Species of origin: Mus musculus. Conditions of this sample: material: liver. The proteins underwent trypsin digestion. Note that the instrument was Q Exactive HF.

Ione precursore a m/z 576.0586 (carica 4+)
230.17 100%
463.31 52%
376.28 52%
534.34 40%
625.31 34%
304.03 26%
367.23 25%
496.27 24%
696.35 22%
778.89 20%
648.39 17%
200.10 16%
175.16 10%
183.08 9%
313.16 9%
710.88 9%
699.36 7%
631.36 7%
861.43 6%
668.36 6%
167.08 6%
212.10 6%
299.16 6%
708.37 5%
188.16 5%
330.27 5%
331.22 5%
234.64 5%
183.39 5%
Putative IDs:
  [TMT6plex]-HEEAPGHRPTTNPNASK[TMT6plex], probability 99%
Mods: a TMT 6/10/11-plex tag on the N-terminus and a TMT 6/10/11-plex tag on K17 | Molecular formula: C92[13C]8H159N29[15N]2O31 | Mass error: +1.1 ppm | Intensity explained: 77% | Protein match: Cysteine and glycine-rich protein 1 (Csrp1, P97315) | Position in protein: 92-108 | Organism: Mus musculus | Measured neutral mass: 2300.205 Da | Residues whose order the peaks leave open: P5-N12
Annotated peaks:
230.17 100% (whole tag)
463.31 52% (y(2))
376.28 52% (y(1))
534.34 40% (y(3))
625.31 34% (b(3))
304.03 26% (n/a)
367.23 25% (b(1))
496.27 24% (b(2))
696.35 22% (b(4))
778.89 20% (b(12)^2)
648.39 17% (y(4))
200.10 16% (n/a)
175.16 10% (n/a)
183.08 9% (n/a)
313.16 9% (b(3)^2)
710.88 9% (n/a)
699.36 7% (n/a)
631.36 7% (y(4)-NH3)
861.43 6% (n/a)
668.36 6% (a(4))
167.08 6% (n/a)
212.10 6% (internal NP)
299.16 6% (n/a)
708.37 5% (n/a)
188.16 5% (n/a)
330.27 5% (n/a)
331.22 5% (n/a)
234.64 5% (n/a)
183.39 5% (n/a)